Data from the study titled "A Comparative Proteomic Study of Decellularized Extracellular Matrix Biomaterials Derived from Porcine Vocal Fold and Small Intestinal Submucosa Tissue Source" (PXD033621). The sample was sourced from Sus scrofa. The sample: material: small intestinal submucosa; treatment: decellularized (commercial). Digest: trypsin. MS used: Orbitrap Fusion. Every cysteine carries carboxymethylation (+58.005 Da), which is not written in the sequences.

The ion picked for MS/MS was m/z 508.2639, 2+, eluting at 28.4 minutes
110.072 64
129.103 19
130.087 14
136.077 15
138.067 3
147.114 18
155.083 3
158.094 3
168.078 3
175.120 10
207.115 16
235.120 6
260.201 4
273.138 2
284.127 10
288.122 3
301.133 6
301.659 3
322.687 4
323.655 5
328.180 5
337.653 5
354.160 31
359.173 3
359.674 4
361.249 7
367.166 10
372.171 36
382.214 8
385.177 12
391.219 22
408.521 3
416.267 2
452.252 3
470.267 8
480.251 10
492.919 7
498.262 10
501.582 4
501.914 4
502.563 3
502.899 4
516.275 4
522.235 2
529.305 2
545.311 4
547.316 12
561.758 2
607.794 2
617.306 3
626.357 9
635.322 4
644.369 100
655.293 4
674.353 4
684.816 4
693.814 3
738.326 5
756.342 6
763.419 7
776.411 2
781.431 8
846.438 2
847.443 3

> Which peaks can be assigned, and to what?
ion	m/z
Imm-H	110.072
y(1)-H2O	129.103
y(1)-NH3	130.087
Imm-Y	136.077
y(1)	147.114
int PG	155.083
a(2)	207.115
int HP	235.120
y(2)	260.201
int YH-CO	273.138
int PGE	284.127
int GET	288.122
int YH	301.133
y(6)++	322.687
b(3)-H2O	354.160
y(3)	361.249
b(3)	372.171
y(7)-H2O++	382.214
int PGET	385.177
y(7)++	391.219
int PGETL	498.262
y(5)-H2O	529.305
y(5)	547.316
y(6)-H2O	626.357
y(6)	644.369
b(6)	655.293
b(7)-H2O	738.326
b(7)	756.342
y(7)-H2O	763.419
y(7)	781.431

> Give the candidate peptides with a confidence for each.
AYHPGETLK
Match probability: 99%